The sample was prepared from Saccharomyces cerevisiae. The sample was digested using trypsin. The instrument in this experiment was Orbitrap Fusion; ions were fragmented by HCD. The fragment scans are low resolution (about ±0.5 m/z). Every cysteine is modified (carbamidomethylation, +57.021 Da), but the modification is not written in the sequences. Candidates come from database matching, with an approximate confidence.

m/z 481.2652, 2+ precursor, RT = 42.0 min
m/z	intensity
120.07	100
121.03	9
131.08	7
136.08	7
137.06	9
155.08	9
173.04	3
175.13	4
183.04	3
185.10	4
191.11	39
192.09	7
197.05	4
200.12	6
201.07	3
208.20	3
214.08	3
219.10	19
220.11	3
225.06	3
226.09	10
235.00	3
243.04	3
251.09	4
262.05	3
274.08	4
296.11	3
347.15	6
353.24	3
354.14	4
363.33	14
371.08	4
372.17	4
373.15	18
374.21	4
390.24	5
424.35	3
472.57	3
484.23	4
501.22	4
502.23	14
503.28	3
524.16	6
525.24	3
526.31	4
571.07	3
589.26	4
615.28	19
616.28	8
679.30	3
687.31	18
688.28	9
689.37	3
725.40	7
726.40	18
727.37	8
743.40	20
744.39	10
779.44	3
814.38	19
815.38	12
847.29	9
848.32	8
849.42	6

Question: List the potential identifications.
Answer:
#1 FAQLEFAK[Label:13C(6)15N(2)] (99%)

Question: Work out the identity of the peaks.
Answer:
* 191.11 = a2
* 743.40 = y6
* 615.28 = y5
* 814.38 = y7
* 219.10 = b2
* 373.15 = y3
* 726.40 = y6-17
* 363.33 = y6-18^2
* 502.23 = y4
* 815.38 = y7 iso1
* 744.39 = y6 iso1
* 226.09 = y2
* 155.08 = y1
* 137.06 = y1-18
* 727.37 = y6-17 iso1
* 616.28 = y5 iso1
* 725.40 = y6-18
* 347.15 = b3
* 484.23 = y4-18
* 372.17 = y6^2
* 374.21 = y3 iso1
* 589.26 = b5
* 503.28 = y4 iso1
* 208.20 = y2-18

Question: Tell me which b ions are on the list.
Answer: b2, b3 and b5.

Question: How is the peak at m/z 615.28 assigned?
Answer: You are looking at y5 at m/z 615.28, which corresponds to the last 5 residues (LEFAK), charge 1+.